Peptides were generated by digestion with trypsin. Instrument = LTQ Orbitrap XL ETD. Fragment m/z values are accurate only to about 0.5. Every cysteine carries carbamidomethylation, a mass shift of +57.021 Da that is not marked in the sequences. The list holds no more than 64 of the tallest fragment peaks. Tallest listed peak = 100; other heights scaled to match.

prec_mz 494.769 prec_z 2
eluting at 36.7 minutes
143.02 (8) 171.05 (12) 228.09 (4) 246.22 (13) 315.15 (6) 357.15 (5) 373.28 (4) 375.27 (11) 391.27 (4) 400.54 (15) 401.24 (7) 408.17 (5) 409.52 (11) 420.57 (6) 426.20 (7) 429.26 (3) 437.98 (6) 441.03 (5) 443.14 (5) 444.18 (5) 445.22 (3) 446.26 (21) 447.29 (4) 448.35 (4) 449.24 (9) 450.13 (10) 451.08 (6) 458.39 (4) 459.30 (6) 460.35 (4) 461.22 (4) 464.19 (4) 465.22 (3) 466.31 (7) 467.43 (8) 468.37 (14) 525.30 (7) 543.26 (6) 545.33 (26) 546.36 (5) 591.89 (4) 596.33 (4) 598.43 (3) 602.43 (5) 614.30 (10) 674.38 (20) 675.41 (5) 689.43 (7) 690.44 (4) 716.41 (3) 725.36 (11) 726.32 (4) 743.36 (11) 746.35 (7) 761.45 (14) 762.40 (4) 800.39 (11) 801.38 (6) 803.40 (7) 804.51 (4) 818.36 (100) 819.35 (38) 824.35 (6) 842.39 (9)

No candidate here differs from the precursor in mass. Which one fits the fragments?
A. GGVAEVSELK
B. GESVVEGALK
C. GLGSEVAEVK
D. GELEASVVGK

Option C.

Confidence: secure, 99%
Matched peaks: {"143.02": "a2", "171.05": "b2", "228.09": "b3", "246.22": "y2", "315.15": "b4", "375.27": "y3", "426.20": "b5-18", "429.26": "y4-17", "444.18": "b5", "446.26": "y4", "447.29": "y4 M+1", "525.30": "b6-18", "543.26": "b6", "545.33": "y5", "546.36": "y5 M+1", "596.33": "b7-18", "614.30": "b7", "674.38": "y6", "675.41": "y6 M+1", "725.36": "b8-18", "726.32": "b8-18 M+1", "743.36": "b8", "761.45": "y7", "762.40": "y7 M+1", "800.39": "y8-18", "818.36": "y8", "819.35": "y8 M+1", "824.35": "b9-18", "842.39": "b9"}